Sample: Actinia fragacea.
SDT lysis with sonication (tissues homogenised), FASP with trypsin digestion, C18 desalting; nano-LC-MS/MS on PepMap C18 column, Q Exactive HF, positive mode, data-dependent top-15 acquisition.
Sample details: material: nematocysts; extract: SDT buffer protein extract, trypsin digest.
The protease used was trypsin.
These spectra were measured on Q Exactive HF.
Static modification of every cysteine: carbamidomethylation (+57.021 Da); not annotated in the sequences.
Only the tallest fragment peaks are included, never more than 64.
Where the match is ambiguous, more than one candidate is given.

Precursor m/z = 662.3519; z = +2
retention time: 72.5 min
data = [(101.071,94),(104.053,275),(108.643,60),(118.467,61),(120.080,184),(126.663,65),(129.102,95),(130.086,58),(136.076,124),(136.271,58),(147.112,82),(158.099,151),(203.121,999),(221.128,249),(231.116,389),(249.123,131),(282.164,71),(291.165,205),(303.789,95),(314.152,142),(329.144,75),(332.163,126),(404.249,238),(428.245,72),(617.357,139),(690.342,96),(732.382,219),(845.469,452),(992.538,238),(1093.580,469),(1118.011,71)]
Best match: MVTFLDNVLSGK
Assignment confidence: 99%
Share of listed intensity explained: 82%; Cleavages seen: 8 of 11; Source protein: Protein disulfide-isomerase TMX3-like (LOC116297846, A0A6P8I095); Location: 340-351
Peaks accounted for: 203.121 = a2 | 1093.580 = y10 | 845.469 = y8 | 231.116 = b2 | 104.053 = immonium M | 221.128 = int(TF-CO) | 404.249 = y4 | 992.538 = y9 | 732.382 = y7 | 291.165 = y3 | 120.080 = immonium F | 314.152 = b3-H2O | 617.357 = y6 | 249.123 = int(TF) | 332.163 = b3 | 129.102 = y1-H2O | 147.112 = y1 | 329.144 = int(DNV) | 130.086 = y1-NH3